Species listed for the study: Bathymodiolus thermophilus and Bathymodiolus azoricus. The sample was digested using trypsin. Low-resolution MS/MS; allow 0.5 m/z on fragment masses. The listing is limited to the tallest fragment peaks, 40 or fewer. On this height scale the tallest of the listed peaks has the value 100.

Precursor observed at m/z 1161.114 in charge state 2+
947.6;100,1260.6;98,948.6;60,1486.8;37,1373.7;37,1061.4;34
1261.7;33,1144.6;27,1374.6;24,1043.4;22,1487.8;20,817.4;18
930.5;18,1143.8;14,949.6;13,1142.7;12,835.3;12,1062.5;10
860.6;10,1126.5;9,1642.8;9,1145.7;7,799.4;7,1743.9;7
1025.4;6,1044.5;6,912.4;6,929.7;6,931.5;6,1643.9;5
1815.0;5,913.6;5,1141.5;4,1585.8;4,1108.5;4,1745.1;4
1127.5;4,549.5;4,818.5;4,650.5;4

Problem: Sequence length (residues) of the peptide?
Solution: It contains 23 residues.

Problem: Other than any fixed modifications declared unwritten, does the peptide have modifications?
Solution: No, there is none to report.

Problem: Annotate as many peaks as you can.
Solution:
860.6  y7
947.6  y8
1062.5  y9
1260.6  y11
1373.7  y12
1486.8  y13
1585.8  y14
1642.8  y15
1743.9  y16
1815.0  y17
835.3  b10
1061.4  b12
1141.5  y10-H2O
1142.7  y10-NH3
1108.5  y22-H2O^2+
817.4  b10-H2O
1043.4  b12-H2O
1144.6  b13-H2O
930.5  y8-NH3 or b11-H2O
818.5  b10-H2O 13C
948.6  y8 13C
1145.7  b13-H2O 13C
1261.7  y11 13C
1487.8  y13 13C
1745.1  y16 13C

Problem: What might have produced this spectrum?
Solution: SSGGAFATGVIITPDSPLTFLNR (firm)

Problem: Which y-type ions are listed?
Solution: y7, y8, y9, y11, y12, y13, y14, y15, y16 and y17.

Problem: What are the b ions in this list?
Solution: b10 and b12.